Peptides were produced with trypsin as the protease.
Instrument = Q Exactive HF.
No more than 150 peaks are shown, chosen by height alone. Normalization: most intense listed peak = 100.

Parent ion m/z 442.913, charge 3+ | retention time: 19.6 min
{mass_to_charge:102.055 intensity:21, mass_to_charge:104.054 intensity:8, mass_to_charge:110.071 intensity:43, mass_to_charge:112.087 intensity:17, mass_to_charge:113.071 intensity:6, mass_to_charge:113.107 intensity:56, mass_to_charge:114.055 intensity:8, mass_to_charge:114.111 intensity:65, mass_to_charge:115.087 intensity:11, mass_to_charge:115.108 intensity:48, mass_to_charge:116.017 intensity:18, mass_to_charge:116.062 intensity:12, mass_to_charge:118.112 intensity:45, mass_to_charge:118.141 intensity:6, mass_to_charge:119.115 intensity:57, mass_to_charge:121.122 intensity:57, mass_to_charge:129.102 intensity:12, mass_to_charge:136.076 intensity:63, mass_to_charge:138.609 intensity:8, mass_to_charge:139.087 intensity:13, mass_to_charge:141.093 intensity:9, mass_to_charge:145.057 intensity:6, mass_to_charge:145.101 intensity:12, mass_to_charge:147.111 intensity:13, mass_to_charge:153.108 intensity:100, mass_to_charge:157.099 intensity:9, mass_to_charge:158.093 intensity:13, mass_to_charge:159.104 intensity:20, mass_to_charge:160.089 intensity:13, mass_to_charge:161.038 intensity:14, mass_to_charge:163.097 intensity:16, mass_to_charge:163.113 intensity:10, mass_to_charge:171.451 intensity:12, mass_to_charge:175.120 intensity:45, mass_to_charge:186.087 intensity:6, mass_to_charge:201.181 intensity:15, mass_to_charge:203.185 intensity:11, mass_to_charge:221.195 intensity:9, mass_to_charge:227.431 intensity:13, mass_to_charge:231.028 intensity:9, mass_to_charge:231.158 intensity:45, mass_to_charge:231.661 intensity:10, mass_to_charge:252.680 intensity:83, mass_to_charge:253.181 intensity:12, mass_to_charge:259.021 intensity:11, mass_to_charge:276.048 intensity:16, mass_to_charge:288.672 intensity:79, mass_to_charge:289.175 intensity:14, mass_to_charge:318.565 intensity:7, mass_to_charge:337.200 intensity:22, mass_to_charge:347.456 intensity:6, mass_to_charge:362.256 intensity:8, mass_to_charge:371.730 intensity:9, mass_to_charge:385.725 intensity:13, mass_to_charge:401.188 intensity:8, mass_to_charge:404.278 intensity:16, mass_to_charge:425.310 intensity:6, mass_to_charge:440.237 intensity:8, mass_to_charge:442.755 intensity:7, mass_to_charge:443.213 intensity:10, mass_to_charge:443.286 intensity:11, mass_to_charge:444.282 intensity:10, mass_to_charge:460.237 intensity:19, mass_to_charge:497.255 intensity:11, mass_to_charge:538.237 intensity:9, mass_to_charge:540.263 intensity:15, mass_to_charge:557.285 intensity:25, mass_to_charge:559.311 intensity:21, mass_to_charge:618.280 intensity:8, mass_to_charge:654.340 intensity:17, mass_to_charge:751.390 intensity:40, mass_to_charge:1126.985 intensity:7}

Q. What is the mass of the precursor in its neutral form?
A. The neutral mass is 1325.717 Da, from (m/z − 1.00728) × 3.

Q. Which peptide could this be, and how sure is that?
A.
1. (itraq8)-RDPPPPGMR: 0.99

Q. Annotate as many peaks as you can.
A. 175.120 is y1 | 460.237 is y4 | 557.285 is y5 | 654.340 is y6 | 751.390 is y7 | 231.158 is b1^2+ | 288.672 is b2^2+ | 337.200 is b3^2+ | 385.725 is b4^2+ | 158.093 is y1-17 | 540.263 is y5-17 | 559.311 is b2-17 | 104.054 is Imm-M | 112.087 is Imm-R-17 | 113.107 is tag reporter | 114.111 is tag reporter | 115.108 is tag reporter | 118.112 is tag reporter | 119.115 is tag reporter | 121.122 is tag reporter | 231.661 is b1^2+ isotope | 289.175 is b2^2+ isotope

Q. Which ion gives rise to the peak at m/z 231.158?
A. The m/z 231.158 peak is b1^2+, meaning the first residue (R), charge 2+.